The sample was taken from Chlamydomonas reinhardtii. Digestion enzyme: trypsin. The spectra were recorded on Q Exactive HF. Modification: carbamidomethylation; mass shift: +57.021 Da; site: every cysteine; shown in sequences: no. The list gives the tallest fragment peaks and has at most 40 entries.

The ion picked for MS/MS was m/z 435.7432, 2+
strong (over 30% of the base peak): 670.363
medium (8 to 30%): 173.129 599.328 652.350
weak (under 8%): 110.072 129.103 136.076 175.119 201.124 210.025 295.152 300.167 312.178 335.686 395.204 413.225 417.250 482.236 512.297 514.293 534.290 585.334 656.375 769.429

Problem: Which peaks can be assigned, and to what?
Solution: 175.119 (y1) | 312.178 (y2) | 413.225 (y3) | 512.297 (y4) | 599.328 (y5) | 300.167 (y5^2) | 670.363 (y6) | 335.686 (y6^2) | 769.429 (y7) | 201.124 (b2) | 295.152 (y2-NH3) | 652.350 (y6-H2O) | 173.129 (a2) | 110.072 (imm(H))

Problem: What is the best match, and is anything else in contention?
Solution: TVASVTHR
Confidence: firm

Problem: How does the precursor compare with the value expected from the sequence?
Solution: The deviation from the calculated m/z of 435.7432 is -0.1 ppm.

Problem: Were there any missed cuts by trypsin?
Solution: There are none.